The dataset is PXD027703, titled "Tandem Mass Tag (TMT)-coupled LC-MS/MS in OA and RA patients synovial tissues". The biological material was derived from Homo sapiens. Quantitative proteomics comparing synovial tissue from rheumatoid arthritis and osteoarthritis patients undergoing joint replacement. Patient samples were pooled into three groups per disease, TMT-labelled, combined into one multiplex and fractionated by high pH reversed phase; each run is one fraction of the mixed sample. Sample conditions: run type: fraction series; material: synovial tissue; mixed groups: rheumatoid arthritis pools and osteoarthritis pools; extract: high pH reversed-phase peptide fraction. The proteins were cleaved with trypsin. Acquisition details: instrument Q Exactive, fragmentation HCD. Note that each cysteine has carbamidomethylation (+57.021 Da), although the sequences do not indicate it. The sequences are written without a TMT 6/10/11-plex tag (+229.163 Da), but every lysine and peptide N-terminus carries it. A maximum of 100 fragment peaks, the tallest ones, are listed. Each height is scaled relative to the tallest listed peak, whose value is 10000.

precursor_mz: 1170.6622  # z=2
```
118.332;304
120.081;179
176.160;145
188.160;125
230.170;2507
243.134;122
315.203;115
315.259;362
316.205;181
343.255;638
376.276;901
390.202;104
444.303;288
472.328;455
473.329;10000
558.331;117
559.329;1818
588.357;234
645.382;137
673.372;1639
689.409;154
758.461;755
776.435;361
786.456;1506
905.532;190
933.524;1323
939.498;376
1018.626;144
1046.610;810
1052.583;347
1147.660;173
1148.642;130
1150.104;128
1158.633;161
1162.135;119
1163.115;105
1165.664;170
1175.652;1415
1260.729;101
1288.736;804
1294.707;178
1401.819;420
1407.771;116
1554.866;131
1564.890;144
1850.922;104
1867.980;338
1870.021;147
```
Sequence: LTDNIFLEILYSTDPK (confidence 0.99)
Mods: only the fixed ones; Elemental formula: C103[13C]8H176N20[15N]2O32; Calculated monoisotopic mass: 2339.3030 Da; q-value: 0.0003; From protein: Deoxynucleoside triphosphate triphosphohydrolase SAMHD1 (SAMHD1, Q9Y3Z3); Protein's organism: Homo sapiens; Measured neutral mass: 2339.310 Da; Order not fixed by the main ion series: none
Peak annotations: y1 at 376.276 | y2 at 473.329 | y3 at 588.357 | y4 at 689.409 | y5 at 776.435 | y6 at 939.498 | y7 at 1052.583 | y8 at 1165.664 | y9 at 1294.707 | y11 at 1554.866 | b1 at 343.255 | b2 at 444.303 | b3 at 559.329 | b4 at 673.372 | b5 at 786.456 | b6 at 933.524 | b7 at 1046.610 | b8 at 1175.652 | b9 at 1288.736 | b10 at 1401.819 | b11 at 1564.890 | b14 at 1867.980 | y8-H2O at 1147.660 | y8-NH3 at 1148.642 | b8-NH3 at 1158.633 | a1 at 315.259 | a4 at 645.382 | a5 at 758.461 | a6 at 905.532 | prec-NH3++ at 1162.135 | internal LE at 243.134 | internal FLE at 390.202 | Imm-F at 120.081 | cleaved tag at 230.170